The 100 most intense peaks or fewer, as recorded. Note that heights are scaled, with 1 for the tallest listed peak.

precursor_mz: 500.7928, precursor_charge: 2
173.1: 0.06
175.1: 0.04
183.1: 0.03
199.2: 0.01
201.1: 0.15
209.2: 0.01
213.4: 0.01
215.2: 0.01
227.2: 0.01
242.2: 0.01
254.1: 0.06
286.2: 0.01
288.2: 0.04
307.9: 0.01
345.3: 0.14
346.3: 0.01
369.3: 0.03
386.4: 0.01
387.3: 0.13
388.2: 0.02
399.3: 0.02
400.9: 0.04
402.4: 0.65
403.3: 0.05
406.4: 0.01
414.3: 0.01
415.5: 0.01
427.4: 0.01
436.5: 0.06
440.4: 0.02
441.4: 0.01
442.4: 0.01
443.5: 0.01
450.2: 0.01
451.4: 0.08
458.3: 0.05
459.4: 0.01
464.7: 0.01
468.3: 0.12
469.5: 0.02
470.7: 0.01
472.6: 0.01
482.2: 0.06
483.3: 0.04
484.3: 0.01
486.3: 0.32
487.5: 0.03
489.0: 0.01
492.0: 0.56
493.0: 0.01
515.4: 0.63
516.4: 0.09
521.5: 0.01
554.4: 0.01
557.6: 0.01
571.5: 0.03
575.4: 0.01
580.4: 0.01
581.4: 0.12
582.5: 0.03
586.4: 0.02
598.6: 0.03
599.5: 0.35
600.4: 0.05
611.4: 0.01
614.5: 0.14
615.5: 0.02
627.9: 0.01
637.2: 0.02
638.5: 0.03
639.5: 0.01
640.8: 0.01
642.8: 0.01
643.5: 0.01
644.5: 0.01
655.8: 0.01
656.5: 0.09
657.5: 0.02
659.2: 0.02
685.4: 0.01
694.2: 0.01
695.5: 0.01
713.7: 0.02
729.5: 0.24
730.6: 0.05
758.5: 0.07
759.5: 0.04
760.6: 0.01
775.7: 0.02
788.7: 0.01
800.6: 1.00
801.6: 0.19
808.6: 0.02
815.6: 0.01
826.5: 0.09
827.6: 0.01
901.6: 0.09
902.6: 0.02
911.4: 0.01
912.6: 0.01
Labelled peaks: 175.1 y1; 201.1 b2; 288.2 y2; 345.3 y3; 369.3 b4-18; 387.3 b4; 388.2 b4 isotope; 400.9 y8^2; 402.4 y4; 403.3 y4 isotope; 451.4 y9^2; 468.3 b5-18; 469.5 b5-18 isotope; 486.3 b5; 487.5 b5 isotope; 492.0 parent-18^2; 515.4 y5; 516.4 y5 isotope; 571.5 a6; 581.4 b6-18; 599.5 b6; 600.4 b6 isotope; 614.5 y6; 615.5 y6 isotope; 638.5 b7-18; 639.5 b7-18 isotope; 656.5 b7; 657.5 b7 isotope; 729.5 y7; 730.6 y7 isotope; 800.6 y8; 801.6 y8 isotope; 826.5 b9; 827.6 b9 isotope; 901.6 y9; 902.6 y9 isotope
ID: VTADVLGGIR - 99%
Formula: C43H77N13O14
Matched intensity: 84%
Bond coverage: 9 of 9

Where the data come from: Digestion was done with trypsin. Instrument: LTQ Orbitrap Velos, CID. Fragment masses are of low resolution, good to about 0.5 m/z.